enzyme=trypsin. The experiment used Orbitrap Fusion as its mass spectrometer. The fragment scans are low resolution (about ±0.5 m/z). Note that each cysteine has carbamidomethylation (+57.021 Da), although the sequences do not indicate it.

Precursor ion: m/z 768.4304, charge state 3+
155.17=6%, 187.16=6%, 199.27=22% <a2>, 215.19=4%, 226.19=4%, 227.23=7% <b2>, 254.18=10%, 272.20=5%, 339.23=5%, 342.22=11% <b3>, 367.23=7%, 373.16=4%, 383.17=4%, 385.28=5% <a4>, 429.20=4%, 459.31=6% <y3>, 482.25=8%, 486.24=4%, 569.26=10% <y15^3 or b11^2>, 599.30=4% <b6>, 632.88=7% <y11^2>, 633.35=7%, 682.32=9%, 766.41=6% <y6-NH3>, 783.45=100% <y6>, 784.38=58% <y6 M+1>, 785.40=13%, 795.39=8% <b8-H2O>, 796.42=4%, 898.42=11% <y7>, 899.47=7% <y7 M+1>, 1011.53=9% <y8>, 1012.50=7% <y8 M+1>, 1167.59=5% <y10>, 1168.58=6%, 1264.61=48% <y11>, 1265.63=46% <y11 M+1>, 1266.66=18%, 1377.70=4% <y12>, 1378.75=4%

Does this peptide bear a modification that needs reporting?
None to report.

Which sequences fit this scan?
IIDAEGLTLLPGVIDPQVHFR
Est. probability: 0.99

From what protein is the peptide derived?
Dihydroorotase, multifunctional complex type (Tery_2177, Q113B6), residues 49 to 69.